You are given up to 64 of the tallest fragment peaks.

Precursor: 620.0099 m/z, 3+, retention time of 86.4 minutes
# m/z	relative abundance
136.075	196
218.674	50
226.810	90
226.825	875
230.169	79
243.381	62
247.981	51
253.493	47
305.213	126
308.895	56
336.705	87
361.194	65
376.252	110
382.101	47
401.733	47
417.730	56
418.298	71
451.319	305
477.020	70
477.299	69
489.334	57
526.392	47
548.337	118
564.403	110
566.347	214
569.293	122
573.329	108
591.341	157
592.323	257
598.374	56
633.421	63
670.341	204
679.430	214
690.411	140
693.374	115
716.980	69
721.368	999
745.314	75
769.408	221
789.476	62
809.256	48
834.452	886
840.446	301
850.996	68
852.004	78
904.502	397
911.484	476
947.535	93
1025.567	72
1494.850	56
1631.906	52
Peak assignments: 361.19 [y2], 569.29 [y4], 670.34 [y5], 769.41 [y6], 840.45 [y7], 911.48 [y8], 376.25 [b1], 477.30 [b2], 592.32 [b3], 721.37 [b4], 834.45 [b5], 947.54 [b6], 693.37 [a4], 305.21 [tag ion]
ID: [+304.2071]-ATDELIAAVTAHWR
Conf.: 0.99
Mods: a TMTpro tag on the N-terminus | Monoisotopic mass: 1857.0069 Da | Mass error: +0.5 ppm | Bond coverage: 11 of 13 | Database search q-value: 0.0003 | Precursor neutral mass: 1857.008 Da

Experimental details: The peptides come from proteins digested with trypsin. The mass spectrometer was Orbitrap Fusion Lumos.